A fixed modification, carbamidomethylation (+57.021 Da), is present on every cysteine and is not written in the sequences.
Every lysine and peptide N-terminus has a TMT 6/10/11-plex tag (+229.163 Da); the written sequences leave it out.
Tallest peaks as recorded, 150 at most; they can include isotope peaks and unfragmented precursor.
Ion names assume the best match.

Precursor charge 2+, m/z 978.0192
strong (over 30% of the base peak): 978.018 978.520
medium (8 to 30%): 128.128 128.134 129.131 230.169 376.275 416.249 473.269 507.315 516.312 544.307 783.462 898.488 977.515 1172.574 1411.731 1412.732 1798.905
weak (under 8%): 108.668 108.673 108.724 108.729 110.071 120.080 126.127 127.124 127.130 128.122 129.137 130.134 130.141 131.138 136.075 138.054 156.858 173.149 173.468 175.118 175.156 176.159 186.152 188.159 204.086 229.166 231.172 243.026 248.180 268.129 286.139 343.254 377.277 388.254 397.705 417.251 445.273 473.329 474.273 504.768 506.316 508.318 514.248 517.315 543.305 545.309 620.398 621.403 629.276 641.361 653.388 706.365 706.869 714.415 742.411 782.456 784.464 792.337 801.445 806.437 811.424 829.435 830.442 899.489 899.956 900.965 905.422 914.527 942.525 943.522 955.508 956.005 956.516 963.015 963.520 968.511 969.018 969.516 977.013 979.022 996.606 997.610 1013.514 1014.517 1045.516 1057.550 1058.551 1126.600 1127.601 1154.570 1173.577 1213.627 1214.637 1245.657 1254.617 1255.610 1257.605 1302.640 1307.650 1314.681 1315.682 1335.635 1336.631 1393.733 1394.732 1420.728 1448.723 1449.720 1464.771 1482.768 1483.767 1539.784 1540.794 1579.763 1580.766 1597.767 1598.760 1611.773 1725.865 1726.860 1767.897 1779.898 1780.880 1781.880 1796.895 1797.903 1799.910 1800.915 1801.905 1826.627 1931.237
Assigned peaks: 978.520 = precursor++ 13C; 978.018 = precursor++; 230.169 = tag ion; 544.307 = b3+; 128.134 = tag reporter; 129.131 = tag reporter; 128.128 = tag reporter; 1411.731 = y10+; 783.462 = y4+; 473.269 = b2+; 376.275 = y1+; 1172.574 = b9+; 507.315 = y2+; 1412.732 = y10+ 13C; 416.249 = b1+; 516.312 = a3+; 898.488 = y5+; 131.138 = tag reporter; 129.137 = tag reporter; 1539.784 = y12+; 130.141 = tag reporter; 1057.550 = b8+; 1173.577 = b9+ 13C; 1013.514 = y6+; 979.022 = precursor++ 13C2; 969.018 = precursor-H2O++; 620.398 = y3+; 1448.723 = b11+; 1540.794 = y12+ 13C; 969.516 = precursor-H2O++ 13C; 784.464 = y4+ 13C; 1335.635 = b10+; 388.254 = a1+; 1213.627 = y8+; 899.489 = y5+ 13C; 1126.600 = y7+; 829.435 = b6+; 545.309 = b3+ 13C; 127.124 = tag reporter; 1058.551 = b8+ 13C; 127.130 = tag reporter; 742.411 = b5+; 942.525 = b7+; 126.127 = tag reporter; 1014.517 = y6+ 13C; 1579.763 = b12+; 1314.681 = y9+; 1336.631 = b10+ 13C; 474.273 = b2+ 13C; 1449.720 = b11+ 13C; 136.075 = Imm-Y; 1482.768 = y11+; 1580.766 = b12+ 13C; 629.276 = internal PTSLDD; 514.248 = internal PTSLD; 508.318 = y2+ 13C; 377.277 = y1+ 13C; 1214.637 = y8+ 13C; 706.365 = y10++; 517.315 = a3+ 13C; 130.134 = tag reporter; 801.445 = a6+; 231.172 = tag ion 13C; 1420.728 = a11+; 417.251 = b1+ 13C; 1483.767 = y11+ 13C; 830.442 = b6+ 13C; 811.424 = b6-H2O+; 943.522 = b7+ 13C; 1127.601 = y7+ 13C; 914.527 = a7+; 641.361 = b4+; 128.122 = tag reporter; 268.129 = internal PTS-H2O; 286.139 = internal PTS; 1307.650 = a10+; 621.403 = y3+ 13C; 706.869 = y10++ 13C; 445.273 = a2+; 1315.682 = y9+ 13C; 714.415 = a5+; 1154.570 = b9-H2O+
Potential peptides:
1) WGAPTSLDDYLMK, 0.99
Modifications: only the fixed ones
Monoisotopic mass: 1954.0276 Da
Precursor mass error: -1.9 ppm
Share of listed intensity explained: 85%
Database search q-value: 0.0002

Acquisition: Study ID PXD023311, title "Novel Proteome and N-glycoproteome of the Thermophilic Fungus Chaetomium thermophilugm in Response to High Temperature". The sample is from Thermochaetoides thermophila. Conditions of this sample: strain: CGMCC 3.17990; material: mycelium; medium: CCM medium; time: 3 days growth; temperature: 30, 50 and 55 °C mixed in one TMT set; fraction: 10. The sample was digested using trypsin. Fragmentation by HCD; spectra measured on Q Exactive Plus.